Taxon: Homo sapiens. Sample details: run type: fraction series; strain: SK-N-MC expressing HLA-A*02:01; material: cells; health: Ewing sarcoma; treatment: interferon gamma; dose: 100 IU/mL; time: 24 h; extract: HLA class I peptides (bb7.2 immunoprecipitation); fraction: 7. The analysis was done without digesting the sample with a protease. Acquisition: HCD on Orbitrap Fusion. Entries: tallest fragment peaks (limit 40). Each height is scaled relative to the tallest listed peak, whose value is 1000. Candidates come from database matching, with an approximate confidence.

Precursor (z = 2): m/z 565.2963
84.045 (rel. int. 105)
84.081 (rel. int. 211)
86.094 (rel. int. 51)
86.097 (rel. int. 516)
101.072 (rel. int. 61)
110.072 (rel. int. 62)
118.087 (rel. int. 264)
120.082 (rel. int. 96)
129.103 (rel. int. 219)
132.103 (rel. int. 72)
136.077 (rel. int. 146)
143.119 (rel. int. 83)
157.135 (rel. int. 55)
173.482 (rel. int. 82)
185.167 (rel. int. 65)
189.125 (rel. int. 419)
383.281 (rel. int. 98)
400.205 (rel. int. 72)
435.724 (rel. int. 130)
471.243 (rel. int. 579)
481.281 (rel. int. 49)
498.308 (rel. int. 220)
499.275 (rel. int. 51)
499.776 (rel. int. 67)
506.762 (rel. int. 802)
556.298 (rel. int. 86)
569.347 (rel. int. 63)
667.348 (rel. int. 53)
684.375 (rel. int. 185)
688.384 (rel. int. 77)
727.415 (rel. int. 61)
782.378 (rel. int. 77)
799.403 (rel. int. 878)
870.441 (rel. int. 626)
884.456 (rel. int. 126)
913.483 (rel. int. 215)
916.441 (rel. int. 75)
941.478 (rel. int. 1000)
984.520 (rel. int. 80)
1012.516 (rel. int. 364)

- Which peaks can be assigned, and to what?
  y1 118.087, y2 189.125, b3 383.281, b4 498.308, b5 569.347, b6 684.375, b7 799.403, b7 2+ 400.205, b8 870.441, b8 2+ 435.724, b9 941.478, b9 2+ 471.243, b10 1012.516, b10 2+ 506.762, b4-NH3 481.281, b6-NH3 667.348, b7-NH3 782.378, a9 913.483, a10 984.520, precursor-H2O 2+ 556.298, imm L/I 86.097

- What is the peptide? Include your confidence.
  RLLDADDAAAV (almost certain, 99%)

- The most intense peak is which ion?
  mz=941.478; ion=b9; description=the first 9 residues (RLLDADDAA), charge 1+